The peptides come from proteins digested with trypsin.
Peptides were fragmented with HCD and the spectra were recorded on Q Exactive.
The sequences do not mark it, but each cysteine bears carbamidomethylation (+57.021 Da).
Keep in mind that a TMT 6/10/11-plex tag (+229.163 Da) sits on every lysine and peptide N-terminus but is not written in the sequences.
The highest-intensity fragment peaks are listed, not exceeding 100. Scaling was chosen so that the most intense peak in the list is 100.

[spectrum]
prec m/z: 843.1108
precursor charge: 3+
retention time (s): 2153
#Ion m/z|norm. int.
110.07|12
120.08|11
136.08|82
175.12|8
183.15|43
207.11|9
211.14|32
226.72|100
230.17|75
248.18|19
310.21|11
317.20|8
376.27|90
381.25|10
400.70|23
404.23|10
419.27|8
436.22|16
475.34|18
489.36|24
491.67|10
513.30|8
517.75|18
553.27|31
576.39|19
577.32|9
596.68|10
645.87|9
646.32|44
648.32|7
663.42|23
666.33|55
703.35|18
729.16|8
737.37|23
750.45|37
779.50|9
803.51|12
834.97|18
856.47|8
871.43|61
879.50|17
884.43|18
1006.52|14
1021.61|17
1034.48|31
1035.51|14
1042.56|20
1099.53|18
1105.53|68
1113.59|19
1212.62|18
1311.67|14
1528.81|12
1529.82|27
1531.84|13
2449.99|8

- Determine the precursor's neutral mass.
  First m/z − 1.00728, then × 3: 2526.311 Da.

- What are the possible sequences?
  EATN[Deamidated]GPAYAPIVAYESSSLK (firm)

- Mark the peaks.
  376.27,y1
489.36,y2
576.39,y3
663.42,y4
750.45,y5
879.50,y6
1042.56,y7
1113.59,y8
646.32,b4
703.35,b5
871.43,b7
1034.48,b8
1105.53,b9
183.15,internal PI-28
211.14,internal PI
310.21,internal PIV
381.25,internal APIV
136.08,immonium Y
230.17,cleaved tag

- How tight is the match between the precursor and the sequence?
  Since the calculated m/z is 843.1159, the error works out to -6.1 ppm.

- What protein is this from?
  AP-1 complex subunit gamma-1 (GAMMA-ADR, Q84K16), residues 751 to 770; the same sequence is also encoded elsewhere (other genes: 5).

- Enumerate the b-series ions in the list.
  b4, b5, b7, b8 and b9.

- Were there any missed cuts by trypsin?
  Count: 0.